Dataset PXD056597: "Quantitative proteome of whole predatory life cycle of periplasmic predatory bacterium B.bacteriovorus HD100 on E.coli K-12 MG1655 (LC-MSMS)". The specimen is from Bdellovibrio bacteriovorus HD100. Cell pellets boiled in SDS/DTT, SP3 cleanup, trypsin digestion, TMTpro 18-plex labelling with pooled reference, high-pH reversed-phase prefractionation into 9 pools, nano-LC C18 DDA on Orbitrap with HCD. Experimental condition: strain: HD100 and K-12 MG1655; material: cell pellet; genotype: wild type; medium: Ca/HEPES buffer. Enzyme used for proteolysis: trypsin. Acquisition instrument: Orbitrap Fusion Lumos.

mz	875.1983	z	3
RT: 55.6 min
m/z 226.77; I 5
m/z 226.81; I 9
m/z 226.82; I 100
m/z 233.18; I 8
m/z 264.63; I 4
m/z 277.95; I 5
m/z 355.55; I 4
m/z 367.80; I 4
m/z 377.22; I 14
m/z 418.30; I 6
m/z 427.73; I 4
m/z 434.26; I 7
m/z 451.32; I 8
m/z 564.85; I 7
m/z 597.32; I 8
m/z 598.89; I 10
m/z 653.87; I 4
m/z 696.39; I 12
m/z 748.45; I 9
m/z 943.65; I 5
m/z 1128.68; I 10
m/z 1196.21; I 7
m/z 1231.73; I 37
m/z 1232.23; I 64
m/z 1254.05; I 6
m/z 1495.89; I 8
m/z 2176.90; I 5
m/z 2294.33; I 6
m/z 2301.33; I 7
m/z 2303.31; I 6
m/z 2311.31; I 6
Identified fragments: 434.26: b1, 451.32: y1, 564.85: b4^2, 597.32: b2, 598.89: y5^2, 696.39: b3, 748.45: y8^2, 1128.68: b4, 1495.89: y8
Interpretation: [TMTpro]-EYVK[TMTpro]PSDAELK[TMTpro]K[TMTpro]
Match probability: 99%
Modified residues: a TMTpro tag on the N-terminus, a TMTpro tag on K4, a TMTpro tag on K11 and a TMTpro tag on K12
Calculated monoisotopic mass: 2622.5739 Da
Precursor mass error: -0.3 ppm
Intensity explained: 20%
Cleavages seen: 6 of 11
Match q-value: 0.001
Protein: peptide-methionine (R)-S-oxide reductase (Bd1365, Q6MN95)
Neutral mass: 2622.573 Da